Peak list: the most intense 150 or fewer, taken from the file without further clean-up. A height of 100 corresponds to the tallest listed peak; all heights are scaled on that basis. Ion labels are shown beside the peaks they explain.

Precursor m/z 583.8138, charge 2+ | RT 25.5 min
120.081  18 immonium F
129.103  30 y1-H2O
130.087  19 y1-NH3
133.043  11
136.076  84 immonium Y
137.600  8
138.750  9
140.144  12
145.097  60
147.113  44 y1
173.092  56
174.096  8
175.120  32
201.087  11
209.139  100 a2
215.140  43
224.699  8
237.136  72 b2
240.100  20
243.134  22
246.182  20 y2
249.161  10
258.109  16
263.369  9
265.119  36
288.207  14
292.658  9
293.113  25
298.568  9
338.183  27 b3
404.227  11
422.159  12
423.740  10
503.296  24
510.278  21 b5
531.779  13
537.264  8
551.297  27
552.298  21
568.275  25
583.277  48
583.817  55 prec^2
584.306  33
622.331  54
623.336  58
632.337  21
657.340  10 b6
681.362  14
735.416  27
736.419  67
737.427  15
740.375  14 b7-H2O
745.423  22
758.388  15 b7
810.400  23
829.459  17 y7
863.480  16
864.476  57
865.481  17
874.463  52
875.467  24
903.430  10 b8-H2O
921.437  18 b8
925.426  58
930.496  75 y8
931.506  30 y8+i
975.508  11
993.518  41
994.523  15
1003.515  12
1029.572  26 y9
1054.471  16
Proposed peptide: HVTTAFTYVK, 99%
Modifications: none | Formula: C55H83N13O15 | Calculated monoisotopic mass: 1165.6132 Da | Explained intensity: 36% | Backbone bonds with an ion: 8 of 9 | Order not fixed by the main ion series: T4-A5

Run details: Digestion of the proteins employed trypsin. MS/MS on LTQ Orbitrap Elite, fragmentation by HCD.